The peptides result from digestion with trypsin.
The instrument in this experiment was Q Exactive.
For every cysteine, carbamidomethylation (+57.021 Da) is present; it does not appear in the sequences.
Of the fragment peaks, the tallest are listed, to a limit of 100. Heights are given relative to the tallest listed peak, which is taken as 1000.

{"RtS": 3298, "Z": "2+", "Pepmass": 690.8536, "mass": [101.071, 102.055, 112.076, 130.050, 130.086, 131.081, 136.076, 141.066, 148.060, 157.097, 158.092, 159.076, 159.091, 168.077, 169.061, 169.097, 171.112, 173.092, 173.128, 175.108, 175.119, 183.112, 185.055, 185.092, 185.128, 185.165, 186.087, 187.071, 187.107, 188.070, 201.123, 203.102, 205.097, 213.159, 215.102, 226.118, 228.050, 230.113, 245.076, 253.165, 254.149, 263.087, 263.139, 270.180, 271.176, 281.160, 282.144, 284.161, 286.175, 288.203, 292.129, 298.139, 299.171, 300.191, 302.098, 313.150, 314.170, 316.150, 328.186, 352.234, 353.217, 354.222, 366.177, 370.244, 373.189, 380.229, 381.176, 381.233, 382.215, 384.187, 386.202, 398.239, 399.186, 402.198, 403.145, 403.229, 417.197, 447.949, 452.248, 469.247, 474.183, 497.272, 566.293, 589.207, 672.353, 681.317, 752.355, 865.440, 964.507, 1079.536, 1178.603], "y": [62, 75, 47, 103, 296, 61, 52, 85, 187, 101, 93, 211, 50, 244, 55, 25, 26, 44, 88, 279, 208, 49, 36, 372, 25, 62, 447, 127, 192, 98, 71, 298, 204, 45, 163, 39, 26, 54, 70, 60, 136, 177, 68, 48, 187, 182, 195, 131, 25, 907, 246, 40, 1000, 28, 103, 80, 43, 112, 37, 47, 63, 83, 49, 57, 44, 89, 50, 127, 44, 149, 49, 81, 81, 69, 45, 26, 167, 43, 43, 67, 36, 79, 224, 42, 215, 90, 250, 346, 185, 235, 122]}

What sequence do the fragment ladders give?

Precursor record: m/z 690.8536 | charge 2+ | neutral mass 1379.693 Da.

The y ladder begins at 19.018 (water plus a proton) and is read from the C-terminus:
y1 175.119: +156.101 = R
y2 288.203: +113.084 = L/I
y3 403.229: +115.026 = D
y4 566.293: +163.064 = Y
y5 681.317: +115.024 = D
y6 752.355: +71.038 = A
y7 865.440: +113.085 = L/I
y8 964.507: +99.067 = V
y9 1079.536: +115.029 = D
y10 1178.603: +99.067 = V
Taking the last y ion from MH+ leaves 202.10 = a gap that fits A + M, or T + T (order open)

Starting from a proton (1.007), the b series reads from the N-terminus:
b2 203.102: +202.095 = a gap that fits A + M, or T + T (order open)
b4 417.197: +214.095 = a gap that fits D + V (order open)

Partial sequence: <202.095>VDVLADYDLR. Leu and Ile weigh the same, so both are written L.

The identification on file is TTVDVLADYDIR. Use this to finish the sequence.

TT accounts for the 202.095 gap (calc. 202.095).
Its calculated mass is 1379.693 Da, and the precursor gives 1379.693.

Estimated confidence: very strong, 99%
Fragment assignments:
175.119	y1
288.203	y2
403.229	y3
566.293	y4
681.317	y5
752.355	y6
865.440	y7
964.507	y8
1079.536	y9
1178.603	y10
203.102	b2
417.197	b4
158.092	y1-NH3
271.176	y2-NH3
386.202	y3-NH3
185.092	b2-H2O
284.161	b3-H2O
399.186	b4-H2O
175.108	a2
298.139	internal TVD-H2O
314.170	internal VDV
316.150	internal TVD
328.186	internal DVL
136.076	imm. Y